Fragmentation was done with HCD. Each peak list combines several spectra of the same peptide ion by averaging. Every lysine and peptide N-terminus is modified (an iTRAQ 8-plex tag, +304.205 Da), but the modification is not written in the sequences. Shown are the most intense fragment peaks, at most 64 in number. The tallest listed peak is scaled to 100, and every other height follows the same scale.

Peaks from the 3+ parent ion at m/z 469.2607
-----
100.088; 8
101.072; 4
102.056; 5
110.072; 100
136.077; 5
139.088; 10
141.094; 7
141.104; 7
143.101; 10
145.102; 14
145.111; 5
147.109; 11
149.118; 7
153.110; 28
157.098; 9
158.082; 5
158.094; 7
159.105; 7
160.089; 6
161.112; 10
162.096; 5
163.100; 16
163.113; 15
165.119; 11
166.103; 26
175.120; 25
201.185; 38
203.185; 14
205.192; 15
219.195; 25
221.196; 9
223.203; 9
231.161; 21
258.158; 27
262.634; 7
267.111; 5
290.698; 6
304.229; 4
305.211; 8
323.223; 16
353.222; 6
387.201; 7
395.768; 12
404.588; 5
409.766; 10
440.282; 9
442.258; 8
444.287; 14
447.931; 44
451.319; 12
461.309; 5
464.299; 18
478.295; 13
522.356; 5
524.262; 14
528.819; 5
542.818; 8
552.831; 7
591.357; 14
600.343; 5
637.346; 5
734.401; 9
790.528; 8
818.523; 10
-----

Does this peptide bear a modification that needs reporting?
Yes. Reportable: oxidation on M7.

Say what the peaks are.
- 110.07: Imm-H
- 447.93: p-CH4SO(3+)
- 258.16: y2-CH4SO
- 175.12: y1
- 231.16: b1(2+)
- 591.36: b2-NH3
- 524.26: y4-CH4SO
- 478.30: b5(2+)
- 409.77: b4(2+)
- 818.52: b4
- 734.40: y6-CH4SO
- 305.21: cleaved tag
- 790.53: a4
- 542.82: b6(2+)
- 158.09: y1-NH3
- 387.20: y3-CH4SO
- 353.22: b3(2+)
- 461.31: b1
- 637.35: y5-CH4SO
- 102.06: Imm-E

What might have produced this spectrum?
RFPLHEM[Oxidation]R (confidence 0.99)